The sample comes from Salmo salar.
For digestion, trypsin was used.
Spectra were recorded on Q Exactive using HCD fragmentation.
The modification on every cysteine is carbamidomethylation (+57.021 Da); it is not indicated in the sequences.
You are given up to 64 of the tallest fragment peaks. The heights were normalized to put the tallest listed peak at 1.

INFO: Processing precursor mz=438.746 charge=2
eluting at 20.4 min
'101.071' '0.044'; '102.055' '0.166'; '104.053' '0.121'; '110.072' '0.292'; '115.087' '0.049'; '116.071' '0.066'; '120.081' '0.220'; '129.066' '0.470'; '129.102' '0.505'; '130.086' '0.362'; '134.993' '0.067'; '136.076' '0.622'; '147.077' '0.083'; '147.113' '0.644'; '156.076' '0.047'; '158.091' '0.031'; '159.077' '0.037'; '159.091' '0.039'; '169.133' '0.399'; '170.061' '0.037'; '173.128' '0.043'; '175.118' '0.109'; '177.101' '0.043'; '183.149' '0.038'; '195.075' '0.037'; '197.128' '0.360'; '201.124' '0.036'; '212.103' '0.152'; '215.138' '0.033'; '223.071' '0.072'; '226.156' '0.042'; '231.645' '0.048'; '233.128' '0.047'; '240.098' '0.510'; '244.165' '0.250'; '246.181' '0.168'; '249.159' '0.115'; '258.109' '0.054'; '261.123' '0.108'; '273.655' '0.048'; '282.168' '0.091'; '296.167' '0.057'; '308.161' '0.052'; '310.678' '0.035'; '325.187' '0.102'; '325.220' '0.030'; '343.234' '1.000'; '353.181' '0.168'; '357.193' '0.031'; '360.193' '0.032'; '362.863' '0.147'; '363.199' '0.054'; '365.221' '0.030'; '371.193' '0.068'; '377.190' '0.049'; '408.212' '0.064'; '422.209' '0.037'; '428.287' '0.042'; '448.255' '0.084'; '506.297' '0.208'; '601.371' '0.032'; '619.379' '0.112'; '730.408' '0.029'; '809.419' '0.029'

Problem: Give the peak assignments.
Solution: 101.071 is imm. Q, 102.055 is a1, 129.102 is y1-H2O, 130.086 is y1-NH3, 136.076 is imm. Y, 147.113 is y1, 169.133 is int PV-CO, 197.128 is int PV, 233.128 is int YP-CO, 240.098 is b2-H2O, 246.181 is y2, 258.109 is b2, 261.123 is int YP, 325.220 is y3-H2O, 343.234 is y3, 353.181 is b3-H2O, 360.193 is int YPV, 371.193 is b3, 506.297 is y4, 619.379 is y5, 730.408 is y6-NH3

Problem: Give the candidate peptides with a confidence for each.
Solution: EQLYPVK [98%]

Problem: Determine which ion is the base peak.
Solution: m/z: 343.234 | Ion: y3 | Description: the last 3 residues (PVK), charge 1+